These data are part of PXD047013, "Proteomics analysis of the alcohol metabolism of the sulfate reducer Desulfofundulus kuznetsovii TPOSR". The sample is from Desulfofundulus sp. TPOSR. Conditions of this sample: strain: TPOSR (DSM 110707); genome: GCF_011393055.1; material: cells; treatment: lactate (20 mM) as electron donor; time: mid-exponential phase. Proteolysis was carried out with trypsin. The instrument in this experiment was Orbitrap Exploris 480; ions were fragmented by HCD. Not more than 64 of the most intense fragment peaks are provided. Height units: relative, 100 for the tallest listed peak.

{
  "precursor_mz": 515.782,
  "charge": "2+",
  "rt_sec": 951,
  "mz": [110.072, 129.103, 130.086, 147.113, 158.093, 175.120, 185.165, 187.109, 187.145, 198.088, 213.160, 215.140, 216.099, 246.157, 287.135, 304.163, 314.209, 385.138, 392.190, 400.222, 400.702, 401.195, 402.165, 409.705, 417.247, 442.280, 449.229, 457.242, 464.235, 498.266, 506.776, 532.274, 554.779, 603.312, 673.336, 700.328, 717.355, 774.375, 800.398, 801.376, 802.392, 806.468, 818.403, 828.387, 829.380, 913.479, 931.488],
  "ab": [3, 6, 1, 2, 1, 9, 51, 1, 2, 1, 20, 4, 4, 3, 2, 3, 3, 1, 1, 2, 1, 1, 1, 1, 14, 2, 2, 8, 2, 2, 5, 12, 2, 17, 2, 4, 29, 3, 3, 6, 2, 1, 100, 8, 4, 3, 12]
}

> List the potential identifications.
VLTNADLER
Assignment confidence: high, 99%

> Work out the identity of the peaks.
158.093 y1-NH3, 175.120 y1, 185.165 a2, 187.145 LT-CO internal, 198.088 TN-H2O internal, 213.160 b2, 215.140 LT internal, 216.099 TN internal, 287.135 y2-NH3, 304.163 y2, 314.209 b3, 400.222 y3-NH3, 400.702 y7-H2O 2+, 401.195 y7-NH3 2+, 402.165 TNAD internal, 409.705 y7 2+, 417.247 y3, 457.242 y8-H2O 2+, 506.776 p-H2O 2+, 532.274 y4, 603.312 y5, 700.328 y6-NH3, 717.355 y6, 800.398 y7-H2O, 801.376 y7-NH3, 818.403 y7, 913.479 y8-H2O, 931.488 y8

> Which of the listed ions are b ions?
b2 and b3.

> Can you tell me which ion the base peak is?
The annotation at m/z 818.403 is y7, which stands for the last 7 residues (TNADLER), charge 1+.

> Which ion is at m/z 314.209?
m/z 314.209 is b3: the first 3 residues (VLT), charge 1+.

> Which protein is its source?
Beta-ketoacyl-[acyl-carrier-protein] synthase III (fabH, A0A1M6ELZ2, Desulfofundulus thermosubterraneus), residues 21 to 29.